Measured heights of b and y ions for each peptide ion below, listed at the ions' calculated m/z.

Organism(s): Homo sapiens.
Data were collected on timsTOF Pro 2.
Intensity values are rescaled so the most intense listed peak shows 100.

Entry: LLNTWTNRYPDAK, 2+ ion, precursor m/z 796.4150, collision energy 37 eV
- 218.15 ... 82.6 <y2>
- 341.22 ... 66.7 <b3>
- 430.23 ... 58.0 <y4>
- 729.39 ... 68.1 <b6>
- 749.39 ... 17.4 <y6>
- 863.44 ... 59.4 <y7>
- 964.48 ... 66.7 <y8>
- 999.54 ... 40.6 <b8>
- 1150.56 ... 100.0 <y9>
- 1162.60 ... 15.9 <b9>
- 1251.61 ... 68.1 <y10>
- 1365.65 ... 31.9 <y11>
- 1374.68 ... 15.9 <b11>
- 1445.72 ... 15.9 <b12>

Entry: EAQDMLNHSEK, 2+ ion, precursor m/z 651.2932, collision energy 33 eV
- 329.15 ... 92.9 <b3>
- 363.19 ... 38.9 <y3>
- 444.17 ... 67.2 <b4>
- 500.25 ... 42.5 <y4>
- 575.21 ... 48.7 <b5>
- 614.29 ... 73.4 <y5>
- 688.30 ... 20.3 <b6>
- 727.37 ... 89.4 <y6>
- 802.34 ... 41.6 <b7>
- 858.41 ... 17.7 <y7>
- 939.40 ... 38.1 <b8>
- 973.44 ... 100.0 <y8>
- 1026.43 ... 41.6 <b9>
- 1101.50 ... 52.2 <y9>
- 1155.47 ... 31.0 <b10>

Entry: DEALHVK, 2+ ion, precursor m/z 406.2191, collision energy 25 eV
- 245.08 ... 19.0 <b2>
- 246.18 ... 16.3 <y2>
- 316.11 ... 19.9 <b3>
- 383.24 ... 29.7 <y3>
- 429.20 ... 4.8 <b4>
- 496.32 ... 73.2 <y4>
- 566.26 ... 20.1 <b5>
- 567.36 ... 100.0 <y5>
- 665.33 ... 4.4 <b6>
- 696.40 ... 15.3 <y6>

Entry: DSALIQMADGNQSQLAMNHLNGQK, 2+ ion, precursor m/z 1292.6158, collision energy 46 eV
- 387.19 ... 82.4 <b4>
- 446.24 ... 100.0 <y4>
- 628.33 ... 36.8 <b6>
- 945.43 ... 61.8 <b9>
- 1002.46 ... 91.2 <b10>
- 1012.50 ... 60.3 <y9>